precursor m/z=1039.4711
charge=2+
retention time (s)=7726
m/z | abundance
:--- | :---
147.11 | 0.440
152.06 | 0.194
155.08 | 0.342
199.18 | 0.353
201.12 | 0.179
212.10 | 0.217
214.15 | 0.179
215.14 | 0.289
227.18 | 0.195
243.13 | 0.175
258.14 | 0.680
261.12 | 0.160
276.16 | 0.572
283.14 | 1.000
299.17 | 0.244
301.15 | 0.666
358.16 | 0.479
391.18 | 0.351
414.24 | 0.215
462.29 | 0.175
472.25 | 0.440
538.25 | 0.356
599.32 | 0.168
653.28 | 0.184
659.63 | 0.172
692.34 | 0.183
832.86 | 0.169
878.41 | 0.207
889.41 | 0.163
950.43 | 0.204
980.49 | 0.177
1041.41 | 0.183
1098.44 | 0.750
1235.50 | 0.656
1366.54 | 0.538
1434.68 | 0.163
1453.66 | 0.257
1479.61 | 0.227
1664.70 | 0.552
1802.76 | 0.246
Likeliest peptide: ATQIGQIMHGMEQDFDEK (0.99)
Modified residues: none | Molecular formula: C87H136N24O31S2 | Calculated mass: 2076.9245 Da | Mass error: +1.5 ppm | Share of listed intensity explained: 68% | Backbone bonds with an ion: 12 of 17 | Protein's organism: Caenorhabditis elegans | Neutral mass: 2076.928 Da | Peptide ends: one end was not made by the enzyme | Stretches of unproven order: A1-Q3, G5-Q6, M11-Q13
Ion assignments:
147.11	y1
155.08	b2-18
258.14	y2-18
276.16	y2
283.14	b3-18
299.17	internal QIG
301.15	b3
391.18	y3
414.24	b4
538.25	y4
599.32	b6
653.28	y5
832.86	y14^2
889.41	y15^2
980.49	b9
1041.41	y8
1098.44	y9
1235.50	y10
1366.54	y11
1479.61	y12
1664.70	y14
1802.76	b16

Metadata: Species in the dataset: Caenorhabditis elegans and Homo sapiens. Protease used: trypsin. Acquisition details: instrument Q Exactive HF, fragmentation HCD.